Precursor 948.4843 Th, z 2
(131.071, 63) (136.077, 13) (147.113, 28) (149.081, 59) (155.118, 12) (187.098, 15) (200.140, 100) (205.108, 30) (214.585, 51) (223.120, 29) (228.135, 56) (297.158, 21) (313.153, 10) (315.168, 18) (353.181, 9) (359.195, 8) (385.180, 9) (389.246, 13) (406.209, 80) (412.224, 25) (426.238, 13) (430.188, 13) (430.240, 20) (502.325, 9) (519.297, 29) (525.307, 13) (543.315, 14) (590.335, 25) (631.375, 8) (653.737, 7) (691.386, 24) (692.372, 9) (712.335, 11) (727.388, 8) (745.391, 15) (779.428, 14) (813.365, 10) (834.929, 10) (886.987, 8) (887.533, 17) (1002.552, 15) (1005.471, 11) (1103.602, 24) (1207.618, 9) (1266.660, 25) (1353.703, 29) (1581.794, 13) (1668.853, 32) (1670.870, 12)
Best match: NISDLSYTDQKEILEK (confident)
Monoisotopic mass: 1894.9524 Da
Precursor error: +0.9 ppm
Matched intensity: 40%
Bonds covered: 12 of 15
Taxon: Plasmodium falciparum
Marked peaks:
  136.077 imm(Y)
  147.113 y1+
  200.140 a2+
  228.135 b2+
  297.158 b3-H2O+
  315.168 b3+
  389.246 y3+
  430.188 b4+
  502.325 y4+
  631.375 y5+
  834.929 y14++
  887.533 y7+
  1002.552 y8+
  1103.602 y9+
  1266.660 y10+
  1353.703 y11+
  1581.794 y13+
  1668.853 y14+

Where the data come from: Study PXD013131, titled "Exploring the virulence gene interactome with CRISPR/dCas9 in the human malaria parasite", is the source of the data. Sample species: Plasmodium falciparum 3D7. Protease used: trypsin. The fragmentation method was HCD, and the measurements were made on Q Exactive HF-X.